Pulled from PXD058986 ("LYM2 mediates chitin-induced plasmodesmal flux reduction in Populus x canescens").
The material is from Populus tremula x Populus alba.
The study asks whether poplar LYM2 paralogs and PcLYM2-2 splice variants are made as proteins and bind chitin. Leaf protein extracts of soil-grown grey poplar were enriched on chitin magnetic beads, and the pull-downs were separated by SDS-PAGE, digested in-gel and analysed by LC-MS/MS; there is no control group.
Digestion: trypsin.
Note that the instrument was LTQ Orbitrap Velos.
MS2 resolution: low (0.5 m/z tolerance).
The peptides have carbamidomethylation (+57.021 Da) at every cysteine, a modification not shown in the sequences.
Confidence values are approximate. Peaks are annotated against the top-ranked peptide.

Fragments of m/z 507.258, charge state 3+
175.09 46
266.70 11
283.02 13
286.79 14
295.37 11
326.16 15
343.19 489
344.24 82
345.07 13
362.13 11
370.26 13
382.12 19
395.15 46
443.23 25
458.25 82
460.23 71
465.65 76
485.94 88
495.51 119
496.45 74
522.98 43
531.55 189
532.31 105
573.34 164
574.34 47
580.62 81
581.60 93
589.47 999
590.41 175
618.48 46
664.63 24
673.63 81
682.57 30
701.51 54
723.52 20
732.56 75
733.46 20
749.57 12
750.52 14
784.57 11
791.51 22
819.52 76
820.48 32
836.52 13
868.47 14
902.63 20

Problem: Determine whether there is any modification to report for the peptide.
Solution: Negative.

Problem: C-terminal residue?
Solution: The residue is arginine (R).

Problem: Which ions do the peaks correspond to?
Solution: b11(2+) 589.47 | y3 343.19 | y5 573.34 | y9(2+) 495.51 | y4 458.25 | b13(2+) or y13-H2O(2+) 673.63 | y11(2+) or b11-H2O(2+) 580.62 | b8 819.52 | b7 732.56 | b4 460.23 | y6 701.51 | y5 M+1 574.34 | y1 175.09 | b6 618.48 | y7(2+) 395.15 | b8 M+1 820.48 | y13(2+) 682.57 | b13-H2O(2+) 664.63 | y8 902.63 | b7 M+1 733.46

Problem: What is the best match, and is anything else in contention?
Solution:
  RGFVASNSKDDPAR, 99%

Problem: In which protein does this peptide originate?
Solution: Elongation factor 1-alpha (POPTR_010G218700, A9PG38, Populus trichocarpa), residues 310 to 323; the same sequence is also encoded elsewhere (other genes: 3).

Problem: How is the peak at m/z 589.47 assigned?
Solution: You are looking at b11(2+) at m/z 589.47, which corresponds to the first 11 residues (RGFVASNSKDD), charge 2+.